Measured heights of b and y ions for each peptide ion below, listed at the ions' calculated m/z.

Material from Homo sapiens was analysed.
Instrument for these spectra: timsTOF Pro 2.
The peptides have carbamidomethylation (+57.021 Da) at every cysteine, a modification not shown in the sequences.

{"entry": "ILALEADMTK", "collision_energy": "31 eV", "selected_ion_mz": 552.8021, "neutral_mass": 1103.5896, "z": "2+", "mzs": [227.175, 248.160, 298.213, 379.201, 494.228, 565.265, 694.308, 807.392, 878.429], "intensities": [82, 41, 46, 100, 82, 67, 93, 71, 59], "ion": ["b2", "y2", "b3", "y3", "y4", "y5", "y6", "y7", "y8"]}

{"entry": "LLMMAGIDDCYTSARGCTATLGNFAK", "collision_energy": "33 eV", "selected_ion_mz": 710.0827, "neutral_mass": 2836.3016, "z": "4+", "mzs": [227.175, 240.134, 358.216, 489.256, 560.294, 939.435, 996.949, 1054.462, 1111.004, 1139.515, 1139.551], "intensities": [15, 100, 61, 56, 82, 68, 76, 44, 45, 83, 77], "ion": ["b2", "y4++", "b3", "b4", "b5", "y17++", "y18++", "y19++", "y20++", "y21++", "y11"]}

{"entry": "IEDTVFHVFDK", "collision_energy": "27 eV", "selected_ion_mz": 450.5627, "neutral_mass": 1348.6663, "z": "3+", "mzs": [243.134, 262.140, 323.171, 358.161, 409.208, 446.240, 508.277, 554.277, 645.336, 792.404, 891.472, 992.520], "intensities": [90, 67, 92, 73, 40, 92, 84, 32, 100, 67, 60, 40], "ion": ["b2", "y2", "y5++", "b3", "y3", "y7++", "y4", "y9++", "y5", "y6", "y7", "y8"]}

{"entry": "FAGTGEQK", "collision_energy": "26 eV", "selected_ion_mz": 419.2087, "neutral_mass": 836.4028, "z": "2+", "mzs": [275.171, 276.134, 461.235, 562.283, 619.305, 690.342], "intensities": [23, 58, 26, 32, 100, 58], "ion": ["y2", "b3", "y4", "y5", "y6", "y7"]}

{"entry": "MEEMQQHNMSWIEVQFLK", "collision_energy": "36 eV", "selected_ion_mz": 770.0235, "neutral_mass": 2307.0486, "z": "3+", "mzs": [261.090, 382.221, 390.133, 407.265, 514.700, 521.173, 531.803, 535.324, 575.319, 580.220, 623.736, 634.392, 697.860, 716.776, 763.435, 830.419, 876.519, 894.448, 914.349, 951.403, 959.969, 1024.490, 1024.937, 1062.598, 1246.465], "intensities": [100, 53, 61, 34, 44, 36, 40, 38, 51, 40, 20, 65, 35, 53, 35, 45, 32, 12, 10, 26, 43, 58, 19, 11, 19], "ion": ["b2", "y6++", "b3", "y3", "b8++", "b4", "y8++", "y4", "y9++", "b9++", "b10++", "y5", "y11++", "b11++", "y6", "y13++", "y7", "y14++", "b7", "b15++", "y15++", "y16++", "b16++", "y8", "b10"]}

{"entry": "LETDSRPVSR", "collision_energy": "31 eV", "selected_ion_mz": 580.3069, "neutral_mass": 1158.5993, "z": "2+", "mzs": [344.182, 361.219, 458.272, 459.209, 702.342, 799.394, 985.495], "intensities": [100, 77, 93, 19, 67, 37, 67], "ion": ["b3", "y3", "y4", "b4", "b6", "b7", "b9"]}

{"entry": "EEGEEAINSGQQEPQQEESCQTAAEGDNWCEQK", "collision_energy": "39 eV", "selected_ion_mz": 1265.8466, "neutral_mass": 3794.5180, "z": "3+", "mzs": [445.157, 564.245, 645.236, 750.324, 758.320, 872.363, 959.395, 1036.415, 1197.982, 1401.576], "intensities": [52, 25, 77, 56, 94, 100, 44, 58, 46, 52], "ion": ["b4", "y4", "b6", "y5", "b7", "b8", "b9", "y8", "y20++", "b13"]}

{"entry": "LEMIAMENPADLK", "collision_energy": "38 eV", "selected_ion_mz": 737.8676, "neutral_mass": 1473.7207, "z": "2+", "mzs": [243.134, 374.174, 375.224, 446.261, 487.258, 543.314, 558.296, 657.357, 689.336, 786.399, 818.379, 917.440, 988.477, 1101.561], "intensities": [84, 100, 55, 22, 37, 42, 25, 19, 6, 12, 6, 27, 43, 6], "ion": ["b2", "b3", "y3", "y4", "b4", "y5", "b5", "y6", "b6", "y7", "b7", "y8", "y9", "y10"]}

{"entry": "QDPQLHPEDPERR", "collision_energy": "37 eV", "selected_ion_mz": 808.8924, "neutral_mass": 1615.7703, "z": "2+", "mzs": [244.093, 331.220, 460.263, 557.315, 582.288, 672.342, 719.347, 801.385, 1035.497, 1060.469], "intensities": [50, 48, 90, 21, 67, 42, 50, 96, 21, 100], "ion": ["b2", "y2", "y3", "y4", "b5", "y5", "b6", "y6", "y8", "b9"]}

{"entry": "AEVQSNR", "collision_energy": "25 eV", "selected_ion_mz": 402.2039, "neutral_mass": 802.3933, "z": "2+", "mzs": [201.087, 289.162, 376.194, 504.252, 603.321, 732.363], "intensities": [35, 15, 19, 100, 29, 27], "ion": ["b2", "y2", "y3", "y4", "y5", "y6"]}

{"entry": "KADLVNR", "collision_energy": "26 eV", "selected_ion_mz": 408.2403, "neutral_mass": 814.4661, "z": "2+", "mzs": [289.162, 315.166, 388.230, 428.250, 501.314, 616.341, 687.378], "intensities": [12, 7, 22, 9, 24, 44, 100], "ion": ["y2", "b3", "y3", "b4", "y4", "y5", "y6"]}